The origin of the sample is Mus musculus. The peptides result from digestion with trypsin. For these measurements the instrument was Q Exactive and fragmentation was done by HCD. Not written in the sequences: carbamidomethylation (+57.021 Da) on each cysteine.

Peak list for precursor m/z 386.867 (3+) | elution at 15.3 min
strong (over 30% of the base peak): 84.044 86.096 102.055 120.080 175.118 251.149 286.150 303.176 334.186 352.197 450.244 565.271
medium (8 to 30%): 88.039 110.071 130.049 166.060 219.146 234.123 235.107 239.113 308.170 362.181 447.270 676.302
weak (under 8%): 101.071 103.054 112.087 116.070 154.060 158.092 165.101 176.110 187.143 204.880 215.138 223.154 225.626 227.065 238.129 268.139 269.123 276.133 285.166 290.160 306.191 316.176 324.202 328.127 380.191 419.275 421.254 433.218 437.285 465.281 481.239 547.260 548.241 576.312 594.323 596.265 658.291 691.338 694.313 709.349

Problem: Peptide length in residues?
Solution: A total of 9 residues.

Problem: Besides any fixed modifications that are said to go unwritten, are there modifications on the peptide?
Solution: No, nothing to report.

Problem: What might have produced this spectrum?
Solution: IHTLEDFQR - secure, 99%

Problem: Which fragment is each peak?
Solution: 175.12 (y1), 303.18 (y2), 450.24 (y3), 225.63 (y3++), 565.27 (y4), 694.31 (y5), 251.15 (b2), 352.20 (b3), 465.28 (b4), 594.32 (b5), 709.35 (b6), 158.09 (y1-NH3), 285.17 (y2-H2O), 286.15 (y2-NH3), 433.22 (y3-NH3), 547.26 (y4-H2O), 548.24 (y4-NH3), 676.30 (y5-H2O), 334.19 (b3-H2O), 447.27 (b4-H2O), 576.31 (b5-H2O), 691.34 (b6-H2O), 223.15 (a2), 324.20 (a3), 437.29 (a4), 187.14 (int TL-CO), 215.14 (int TL), 239.11 (int HT), 276.13 (int FQ), 481.24 (int HTLE), 84.04 (E-H2O immonium), 86.10 (L/I immonium), 88.04 (D immonium), 101.07 (Q immonium), 102.06 (E immonium), 110.07 (H immonium), 112.09 (R-NH3 immonium), 120.08 (F immonium)